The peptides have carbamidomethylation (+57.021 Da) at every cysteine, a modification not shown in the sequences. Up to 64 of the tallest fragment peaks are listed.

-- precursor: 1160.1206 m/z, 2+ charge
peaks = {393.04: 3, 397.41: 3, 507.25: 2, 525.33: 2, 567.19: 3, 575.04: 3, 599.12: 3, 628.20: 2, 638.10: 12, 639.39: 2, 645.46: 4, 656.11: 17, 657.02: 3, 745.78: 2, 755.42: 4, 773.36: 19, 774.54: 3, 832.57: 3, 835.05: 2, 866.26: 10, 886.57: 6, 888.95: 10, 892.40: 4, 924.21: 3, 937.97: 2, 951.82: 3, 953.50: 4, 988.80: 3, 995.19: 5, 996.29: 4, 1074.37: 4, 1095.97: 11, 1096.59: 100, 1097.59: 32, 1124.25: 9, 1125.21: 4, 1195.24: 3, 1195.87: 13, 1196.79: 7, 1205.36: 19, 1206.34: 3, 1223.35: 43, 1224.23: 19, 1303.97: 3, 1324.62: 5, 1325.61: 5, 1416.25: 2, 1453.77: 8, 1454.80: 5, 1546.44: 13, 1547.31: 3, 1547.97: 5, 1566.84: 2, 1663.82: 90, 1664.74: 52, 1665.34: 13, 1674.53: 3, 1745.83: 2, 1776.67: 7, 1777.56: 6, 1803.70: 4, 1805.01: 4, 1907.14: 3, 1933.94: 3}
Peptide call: GDLGAELPIEEVPLLQEEIVR
P(correct): 99%
Other candidates: none
PTMs: none; Monoisotopic mass: 2318.2369 Da; Precursor error: -4.4 ppm; Share of listed intensity explained: 84%; Bonds covered: 12 of 20; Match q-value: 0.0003; Measured neutral mass: 2318.227 Da; Order not fixed by the main ion series: G1-G4, P13-L14, Q16-E17, E18-R21
Explained peaks: 773.36: y6; 886.57: y7; 1096.59: y9; 1195.87: y10; 1324.62: y11; 1453.77: y12; 1566.84: y13; 1663.82: y14; 832.57: y14 2+; 1776.67: y15; 888.95: y15 2+; 953.50: y16 2+; 988.80: y17 2+; 656.11: b7; 866.26: b9; 995.19: b10; 1124.25: b11; 1223.35: b12; 1546.44: b15; 1803.70: b17; 638.10: b7-H2O; 1205.36: b12-H2O; 657.02: b7 isotope; 774.54: y6 isotope; 996.29: b10 isotope; 1097.59: y9 isotope; 1125.21: b11 isotope; 1196.79: y10 isotope; 1206.34: b12-H2O isotope; 1224.23: b12 isotope; 1325.61: y11 isotope; 1454.80: y12 isotope; 1547.31: b15 isotope; 1664.74: y14 isotope; 1777.56: y15 isotope

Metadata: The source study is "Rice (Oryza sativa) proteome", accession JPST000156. The sample was obtained from Oryza sativa. The digestion used trypsin. Analysis was carried out on LTQ Orbitrap. Low-resolution MS/MS; allow 0.5 m/z on fragment masses.